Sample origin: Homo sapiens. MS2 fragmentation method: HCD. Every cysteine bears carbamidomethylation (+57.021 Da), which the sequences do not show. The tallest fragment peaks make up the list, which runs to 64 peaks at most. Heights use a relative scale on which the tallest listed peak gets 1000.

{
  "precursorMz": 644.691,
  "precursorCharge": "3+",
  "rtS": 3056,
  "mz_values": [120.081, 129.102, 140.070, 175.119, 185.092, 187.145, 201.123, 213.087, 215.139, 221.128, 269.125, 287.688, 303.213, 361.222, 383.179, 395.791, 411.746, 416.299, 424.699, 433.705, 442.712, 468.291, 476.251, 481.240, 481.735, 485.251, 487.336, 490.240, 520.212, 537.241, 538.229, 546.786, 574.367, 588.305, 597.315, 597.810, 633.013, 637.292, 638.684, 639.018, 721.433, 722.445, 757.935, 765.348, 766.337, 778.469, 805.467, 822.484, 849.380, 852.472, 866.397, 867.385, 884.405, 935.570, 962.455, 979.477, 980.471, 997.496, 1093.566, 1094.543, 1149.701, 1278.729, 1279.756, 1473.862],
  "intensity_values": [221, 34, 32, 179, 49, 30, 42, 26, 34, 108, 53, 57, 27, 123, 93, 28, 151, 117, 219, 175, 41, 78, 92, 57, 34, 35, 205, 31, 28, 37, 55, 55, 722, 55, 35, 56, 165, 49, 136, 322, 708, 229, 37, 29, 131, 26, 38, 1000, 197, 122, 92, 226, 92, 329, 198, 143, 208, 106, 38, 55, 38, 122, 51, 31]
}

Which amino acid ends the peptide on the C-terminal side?
R, arginine.

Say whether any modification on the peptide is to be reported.
None to report.

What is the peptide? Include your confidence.
QTSTHVETLLTFSALKR
Reliability: 0.99

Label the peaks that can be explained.
imm. F 120.081 | y1 175.119 | internal-TL-CO 187.145 | b2-NH3 213.087 | internal-TL 215.139 | b5-H2O++ 269.125 | y5++ 287.688 | y2 303.213 | y6++ 361.222 | b7-H2O++ 383.179 | y7++ 411.746 | y3 416.299 | b8-H2O++ 433.705 | b8++ 442.712 | y8++ 468.291 | y4 487.336 | b9-H2O++ 490.240 | b5-H2O 537.241 | b5-NH3 538.229 | b10-H2O++ 546.786 | y5 574.367 | b11-H2O++ 597.315 | b11-NH3++ 597.810 | b6-NH3 637.292 | parent-H2O+++ 638.684 | parent-NH3+++ 639.018 | y6 721.433 | y13++ 757.935 | b7-H2O 765.348 | b7-NH3 766.337 | y7-NH3 805.467 | y7 822.484 | b8-H2O 866.397 | b8-NH3 867.385 | b8 884.405 | y8 935.570 | b9-H2O 979.477 | b9-NH3 980.471 | b9 997.496 | b10-NH3 1093.566 | y10 1149.701 | y11 1278.729

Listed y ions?
y1, y2, y3, y4, y5, y6, y7, y8, y10, y11 and y13.

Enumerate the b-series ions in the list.
b8 and b9.

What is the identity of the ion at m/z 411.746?
The peak at m/z 411.746 is y7++: the last 7 residues (TFSALKR), charge 2+.